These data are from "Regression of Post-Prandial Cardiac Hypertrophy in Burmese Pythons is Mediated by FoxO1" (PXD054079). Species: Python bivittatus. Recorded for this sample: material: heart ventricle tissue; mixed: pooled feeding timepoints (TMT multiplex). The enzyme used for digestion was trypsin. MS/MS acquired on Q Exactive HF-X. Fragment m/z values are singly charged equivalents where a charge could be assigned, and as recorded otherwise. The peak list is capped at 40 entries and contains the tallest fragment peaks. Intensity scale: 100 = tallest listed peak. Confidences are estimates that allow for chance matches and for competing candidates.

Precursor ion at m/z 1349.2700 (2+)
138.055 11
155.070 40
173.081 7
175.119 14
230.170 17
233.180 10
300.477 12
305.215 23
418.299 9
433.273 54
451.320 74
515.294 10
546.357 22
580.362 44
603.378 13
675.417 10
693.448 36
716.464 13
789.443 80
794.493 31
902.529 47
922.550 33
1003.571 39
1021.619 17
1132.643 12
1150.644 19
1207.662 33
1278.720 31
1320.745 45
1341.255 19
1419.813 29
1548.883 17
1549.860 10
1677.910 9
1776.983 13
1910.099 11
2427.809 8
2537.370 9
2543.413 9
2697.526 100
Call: (+304.21)-QLQDLTFGLVEQVQTLEK(+304.21)
Reliability: 0.99
Molecular formula: C109[13C]14H203N25[15N]4O37
Calculated monoisotopic mass: 2696.5246 Da
Share of listed intensity explained: 73%
Backbone bonds with an ion: 15 of 17
Neutral mass: 2696.525 Da
Explained peaks: 2697.526 is precursor+, 789.443 is b4+, 451.320 is y1+, 433.273 is b1+, 902.529 is b5+, 1320.745 is b9+, 580.362 is y2+, 1003.571 is b6+, 693.448 is y3+, 1207.662 is b8+, 922.550 is y5+, 1278.720 is y8+, 794.493 is y4+, 1419.813 is b10+, 305.215 is whole tag, 546.357 is b2+, 1150.644 is b7+, 1021.619 is y6+